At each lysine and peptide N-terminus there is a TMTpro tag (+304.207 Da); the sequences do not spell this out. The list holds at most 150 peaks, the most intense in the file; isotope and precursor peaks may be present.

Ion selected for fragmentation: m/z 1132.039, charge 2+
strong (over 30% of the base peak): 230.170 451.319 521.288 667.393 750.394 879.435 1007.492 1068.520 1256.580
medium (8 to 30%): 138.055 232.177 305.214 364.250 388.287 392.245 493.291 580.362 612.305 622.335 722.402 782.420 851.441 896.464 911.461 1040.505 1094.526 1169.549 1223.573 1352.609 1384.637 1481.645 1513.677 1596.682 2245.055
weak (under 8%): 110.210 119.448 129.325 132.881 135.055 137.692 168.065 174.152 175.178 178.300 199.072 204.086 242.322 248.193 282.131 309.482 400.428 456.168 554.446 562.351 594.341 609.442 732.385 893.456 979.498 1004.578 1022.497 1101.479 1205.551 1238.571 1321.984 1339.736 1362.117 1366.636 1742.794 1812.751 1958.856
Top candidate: SETQEQSEEEDSEK - 99%
PTMs: only the fixed ones
Elemental formula: C79[13C]14H149N19[15N]4O41
Calculated monoisotopic mass: 2262.0632 Da
Bonds covered: 13 of 13
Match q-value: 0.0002
Neutral mass: 2262.063 Da
Order not fixed by the main ion series: none
Peak identities:
451.319  y1
580.362  y2
667.393  y3
782.420  y4
911.461  y5
1040.505  y6
1169.549  y7
1256.580  y8
1384.637  y9
1513.677  y10
1742.794  y12
392.245  b1
521.288  b2
622.335  b3
750.394  b4
879.435  b5
1007.492  b6
1094.526  b7
1223.573  b8
1352.609  b9
1481.645  b10
1596.682  b11
1812.751  b13
562.351  y2-H2O
893.456  y5-H2O
1022.497  y6-H2O
1238.571  y8-H2O
1366.636  y9-H2O
732.385  b4-H2O
1205.551  b8-H2O
364.250  a1
493.291  a2
594.341  a3
722.402  a4
851.441  a5
979.498  a6
305.214  tag ion

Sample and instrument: The specimen is from Mus musculus. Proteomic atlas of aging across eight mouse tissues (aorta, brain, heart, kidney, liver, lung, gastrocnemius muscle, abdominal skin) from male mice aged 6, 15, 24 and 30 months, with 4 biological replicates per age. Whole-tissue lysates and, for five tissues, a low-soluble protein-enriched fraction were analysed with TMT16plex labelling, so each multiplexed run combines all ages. Experimental condition: strain: C57BL/6J; genotype: wild type; mixed in run: ages 6, 15, 24 and 30 months. Digested with trypsin. Tandem mass spectra were obtained on Orbitrap Fusion Lumos.